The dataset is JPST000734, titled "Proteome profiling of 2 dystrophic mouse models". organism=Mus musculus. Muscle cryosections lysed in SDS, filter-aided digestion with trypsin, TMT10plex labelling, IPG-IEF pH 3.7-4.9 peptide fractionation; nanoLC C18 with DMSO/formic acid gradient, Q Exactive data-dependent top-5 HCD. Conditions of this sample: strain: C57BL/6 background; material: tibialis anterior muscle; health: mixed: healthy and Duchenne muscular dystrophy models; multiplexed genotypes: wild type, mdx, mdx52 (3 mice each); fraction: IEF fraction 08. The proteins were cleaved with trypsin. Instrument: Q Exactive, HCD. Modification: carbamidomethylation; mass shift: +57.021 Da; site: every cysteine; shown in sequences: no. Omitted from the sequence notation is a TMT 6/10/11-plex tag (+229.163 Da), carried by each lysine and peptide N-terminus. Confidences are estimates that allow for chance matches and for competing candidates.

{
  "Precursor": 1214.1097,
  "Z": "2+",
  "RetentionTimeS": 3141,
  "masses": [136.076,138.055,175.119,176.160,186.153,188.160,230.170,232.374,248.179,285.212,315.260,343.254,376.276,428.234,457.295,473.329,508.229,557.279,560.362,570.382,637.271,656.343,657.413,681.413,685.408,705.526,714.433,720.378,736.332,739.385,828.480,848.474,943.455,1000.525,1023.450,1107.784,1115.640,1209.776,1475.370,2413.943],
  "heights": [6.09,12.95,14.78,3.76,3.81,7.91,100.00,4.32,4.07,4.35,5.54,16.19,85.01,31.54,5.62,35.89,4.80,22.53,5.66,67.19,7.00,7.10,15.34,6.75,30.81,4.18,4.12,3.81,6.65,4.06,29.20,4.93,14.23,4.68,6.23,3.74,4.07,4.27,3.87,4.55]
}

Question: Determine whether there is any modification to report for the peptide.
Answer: No modifications to list.

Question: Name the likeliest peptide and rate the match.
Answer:
1. LGGLDYMYSAQGNGGGPPSK 90%

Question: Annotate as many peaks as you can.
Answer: imm Y = 136.08, tag ion = 230.17, a_1 = 315.26, b_1 = 343.25, y_1 = 376.28, b_3 = 457.30, y_3 = 560.36, b_4 = 570.38, y_4 = 657.41, b_5 = 685.41, y_5 = 714.43, y_7 = 828.48, b_6 = 848.47

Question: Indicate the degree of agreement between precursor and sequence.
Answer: The m/z should be 1214.1226 in theory, so the error is -10.6 ppm.

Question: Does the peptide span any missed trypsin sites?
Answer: None.

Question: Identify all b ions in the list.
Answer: b1, b3, b4, b5 and b6.